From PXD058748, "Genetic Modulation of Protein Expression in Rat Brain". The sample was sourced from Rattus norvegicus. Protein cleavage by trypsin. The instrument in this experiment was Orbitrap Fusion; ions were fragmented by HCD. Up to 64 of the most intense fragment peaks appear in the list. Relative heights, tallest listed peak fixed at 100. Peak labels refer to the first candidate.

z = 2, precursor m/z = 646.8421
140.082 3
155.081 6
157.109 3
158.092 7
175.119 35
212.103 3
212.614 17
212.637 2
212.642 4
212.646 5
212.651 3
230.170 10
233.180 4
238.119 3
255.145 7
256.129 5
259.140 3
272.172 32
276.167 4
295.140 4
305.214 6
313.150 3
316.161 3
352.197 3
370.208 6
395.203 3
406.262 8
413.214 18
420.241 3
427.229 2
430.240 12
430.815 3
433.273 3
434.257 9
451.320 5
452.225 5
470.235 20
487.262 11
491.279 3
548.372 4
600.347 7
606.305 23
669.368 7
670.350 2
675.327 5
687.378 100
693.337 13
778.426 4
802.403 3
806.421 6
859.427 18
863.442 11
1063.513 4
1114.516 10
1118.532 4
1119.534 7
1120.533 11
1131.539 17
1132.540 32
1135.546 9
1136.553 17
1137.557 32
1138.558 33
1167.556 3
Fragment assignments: GP internal 155.081 | y1-H2O 157.109 | y1-NH3 158.092 | y1 175.119 | GPG internal 212.103 | PGT-H2O internal 238.119 | PGT internal 256.129 | y2-NH3 259.140 | y2 276.167 | cleaved tag 305.214 | GPGT internal 313.150 | y3-NH3 316.161 | a1 406.262 | y4-NH3 413.214 | y4 430.240 | b1 434.257 | y5-NH3 470.235 | y5 487.262 | b2 491.279 | y6 600.347 | b3 606.305 | y7-H2O 669.368 | y7-NH3 670.350 | b4-H2O 675.327 | y7 687.378 | b4 693.337 | a5 778.426 | y8 802.403 | b5 806.421 | y9 859.427 | b6 863.442
Best hit: [TMTpro]-EGDSLGPGTR (near certain, 99%)
PTMs: a TMTpro tag on the N-terminus
Calculated monoisotopic mass: 1291.6693 Da
Share of listed intensity explained: 54%
Backbone bonds with an ion: 8 of 9
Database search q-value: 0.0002
Taxon: Rattus norvegicus